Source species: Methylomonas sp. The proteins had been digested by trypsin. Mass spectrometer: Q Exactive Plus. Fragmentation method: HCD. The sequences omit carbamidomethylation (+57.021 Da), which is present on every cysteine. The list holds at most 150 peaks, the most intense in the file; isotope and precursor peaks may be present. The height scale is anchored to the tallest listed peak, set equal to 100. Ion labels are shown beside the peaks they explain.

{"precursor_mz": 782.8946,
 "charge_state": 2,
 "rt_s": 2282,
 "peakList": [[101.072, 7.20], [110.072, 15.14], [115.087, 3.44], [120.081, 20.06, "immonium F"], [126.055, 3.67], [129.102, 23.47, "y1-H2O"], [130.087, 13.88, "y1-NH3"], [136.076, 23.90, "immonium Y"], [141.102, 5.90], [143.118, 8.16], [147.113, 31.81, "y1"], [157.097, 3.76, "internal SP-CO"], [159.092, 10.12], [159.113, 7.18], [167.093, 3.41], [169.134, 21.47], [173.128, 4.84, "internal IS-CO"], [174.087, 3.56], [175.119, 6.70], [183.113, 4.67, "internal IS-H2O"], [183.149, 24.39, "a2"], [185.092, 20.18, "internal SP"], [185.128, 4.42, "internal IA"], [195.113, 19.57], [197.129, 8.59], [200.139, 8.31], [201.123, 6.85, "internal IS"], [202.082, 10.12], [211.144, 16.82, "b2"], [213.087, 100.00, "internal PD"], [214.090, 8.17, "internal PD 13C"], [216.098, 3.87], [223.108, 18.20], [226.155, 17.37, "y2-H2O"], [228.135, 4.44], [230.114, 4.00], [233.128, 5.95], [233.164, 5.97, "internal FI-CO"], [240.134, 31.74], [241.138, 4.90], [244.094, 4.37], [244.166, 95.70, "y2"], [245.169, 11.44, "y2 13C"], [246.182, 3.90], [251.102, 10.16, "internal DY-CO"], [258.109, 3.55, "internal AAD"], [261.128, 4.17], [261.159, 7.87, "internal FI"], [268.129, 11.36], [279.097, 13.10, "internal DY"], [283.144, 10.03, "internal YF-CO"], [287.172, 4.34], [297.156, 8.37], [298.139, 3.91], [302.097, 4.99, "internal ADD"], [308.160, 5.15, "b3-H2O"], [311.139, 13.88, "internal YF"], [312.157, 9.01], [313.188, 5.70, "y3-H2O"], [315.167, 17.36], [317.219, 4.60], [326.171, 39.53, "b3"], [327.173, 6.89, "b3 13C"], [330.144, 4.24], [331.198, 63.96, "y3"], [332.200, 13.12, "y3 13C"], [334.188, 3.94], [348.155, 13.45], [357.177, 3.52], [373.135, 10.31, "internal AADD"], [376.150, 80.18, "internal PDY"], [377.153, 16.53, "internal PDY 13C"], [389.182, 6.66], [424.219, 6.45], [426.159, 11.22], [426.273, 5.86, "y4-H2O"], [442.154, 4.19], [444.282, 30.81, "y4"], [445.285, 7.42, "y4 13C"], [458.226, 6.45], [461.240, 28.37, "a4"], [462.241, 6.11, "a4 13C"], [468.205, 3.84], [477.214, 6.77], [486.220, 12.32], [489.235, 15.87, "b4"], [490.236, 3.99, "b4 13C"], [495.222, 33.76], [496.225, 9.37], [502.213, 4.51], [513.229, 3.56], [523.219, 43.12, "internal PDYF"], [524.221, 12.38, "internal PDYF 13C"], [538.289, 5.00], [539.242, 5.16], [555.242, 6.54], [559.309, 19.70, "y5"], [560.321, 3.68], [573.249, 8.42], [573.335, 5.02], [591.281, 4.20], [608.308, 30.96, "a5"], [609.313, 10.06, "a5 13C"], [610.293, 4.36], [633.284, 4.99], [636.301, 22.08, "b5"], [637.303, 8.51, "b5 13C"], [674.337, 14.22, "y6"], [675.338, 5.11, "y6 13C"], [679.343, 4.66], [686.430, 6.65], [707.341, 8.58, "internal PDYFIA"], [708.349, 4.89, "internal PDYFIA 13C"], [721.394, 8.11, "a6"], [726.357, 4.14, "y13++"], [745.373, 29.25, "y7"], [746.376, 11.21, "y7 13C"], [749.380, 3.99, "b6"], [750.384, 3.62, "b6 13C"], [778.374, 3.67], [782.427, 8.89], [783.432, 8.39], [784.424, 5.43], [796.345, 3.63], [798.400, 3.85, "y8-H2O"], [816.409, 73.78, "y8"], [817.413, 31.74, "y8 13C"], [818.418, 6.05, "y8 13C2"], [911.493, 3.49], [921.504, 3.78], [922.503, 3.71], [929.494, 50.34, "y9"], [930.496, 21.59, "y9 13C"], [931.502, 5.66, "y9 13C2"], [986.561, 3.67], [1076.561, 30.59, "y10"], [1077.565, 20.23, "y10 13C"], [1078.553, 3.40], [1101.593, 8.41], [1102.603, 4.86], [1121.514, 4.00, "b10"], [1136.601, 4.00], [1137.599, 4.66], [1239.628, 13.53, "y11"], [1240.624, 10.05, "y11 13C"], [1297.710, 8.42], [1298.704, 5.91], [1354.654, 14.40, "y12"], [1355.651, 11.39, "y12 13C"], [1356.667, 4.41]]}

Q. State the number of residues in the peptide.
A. 14 residues long.

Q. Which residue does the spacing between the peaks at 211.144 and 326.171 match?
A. A gap of 115.027 fits aspartate (D), residue mass 115.027.

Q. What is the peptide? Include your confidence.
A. LPDYFIAADDISPK
Confidence: secure
Alternative assignments: none close